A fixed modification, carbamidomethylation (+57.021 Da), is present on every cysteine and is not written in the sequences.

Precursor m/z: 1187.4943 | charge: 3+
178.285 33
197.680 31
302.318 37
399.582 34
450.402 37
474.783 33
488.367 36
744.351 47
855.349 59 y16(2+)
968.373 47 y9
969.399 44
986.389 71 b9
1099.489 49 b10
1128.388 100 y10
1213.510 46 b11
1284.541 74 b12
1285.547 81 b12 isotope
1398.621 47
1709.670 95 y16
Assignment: (-17.03)-QTFTGHESDINAICFFPNGEAICTGSDDASCR, probability 60%; alternatively other, probability 40%

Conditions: The sample derives from Homo sapiens. Experimental condition: material: retinal pigment epithelium, organelle-enriched fraction; clinical group: early AMD (Minnesota Grading System stage 2). Cleaved with trypsin. Instrument | Orbitrap Fusion Lumos.